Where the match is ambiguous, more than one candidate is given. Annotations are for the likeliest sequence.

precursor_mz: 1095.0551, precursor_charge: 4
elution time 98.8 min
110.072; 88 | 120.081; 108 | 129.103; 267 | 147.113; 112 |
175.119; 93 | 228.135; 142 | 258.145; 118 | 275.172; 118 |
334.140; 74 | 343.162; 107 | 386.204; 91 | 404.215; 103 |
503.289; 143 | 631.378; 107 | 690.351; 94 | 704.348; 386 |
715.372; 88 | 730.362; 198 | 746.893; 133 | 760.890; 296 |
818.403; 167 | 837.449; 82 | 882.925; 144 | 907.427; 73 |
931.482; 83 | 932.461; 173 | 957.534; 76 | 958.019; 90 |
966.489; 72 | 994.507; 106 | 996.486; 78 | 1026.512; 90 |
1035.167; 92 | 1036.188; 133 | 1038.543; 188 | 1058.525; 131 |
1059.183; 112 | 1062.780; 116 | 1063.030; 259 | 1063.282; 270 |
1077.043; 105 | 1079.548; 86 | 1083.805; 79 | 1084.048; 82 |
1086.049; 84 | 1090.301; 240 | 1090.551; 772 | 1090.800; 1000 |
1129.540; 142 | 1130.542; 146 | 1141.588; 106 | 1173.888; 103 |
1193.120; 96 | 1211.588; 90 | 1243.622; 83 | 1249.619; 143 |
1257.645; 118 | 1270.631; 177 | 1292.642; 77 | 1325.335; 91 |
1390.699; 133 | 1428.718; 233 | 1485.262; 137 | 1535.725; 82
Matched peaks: 147.11 (y1), 275.17 (y2), 404.22 (y3), 503.29 (y4), 631.38 (y5), 1193.12 (y20²⁺), 1428.72 (y24²⁺), 1485.26 (y25²⁺), 1036.19 (y26³⁺), 1062.78 (y36⁴⁺), 1141.59 (b10), 1270.63 (b11), 704.35 (b12²⁺), 760.89 (b13²⁺), 818.40 (b14²⁺), 882.93 (b15²⁺), 932.46 (b16²⁺), 996.49 (b17²⁺), 1035.17 (b26³⁺), 1173.89 (b30³⁺), 1211.59 (b31³⁺), 129.10 (y1-H2O), 258.15 (y2-NH3), 386.20 (y3-H2O), 1090.30 (parent-H2O⁴⁺), 1090.55 (parent-NH3⁴⁺), 228.14 (internal VQ), 110.07 (imm. H), 1063.03 (y36⁴⁺ iso1), 1063.28 (y36⁴⁺ iso2), 1090.80 (parent-NH3⁴⁺ iso1)
Rank 1: KGEKEQQEAIEHIDEVQNEIDRLNEQASEEILKVEQK at M+1
Posterior probability: 0.90
PTMs: none | Calculated mass: 4375.1779 Da | Intensity explained: 65% | Cleavages seen: 17 of 36 | Protein's organism: Homo sapiens | Order taken from the database: G2-I10, N18-Q26, A27-E30

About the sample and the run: In terms of species, the sample is from Homo sapiens. Experimental condition: material: bladder tissue; method: LC-MS/MS, Q Exactive HF. Digestion: trypsin. Fragmentation method: HCD.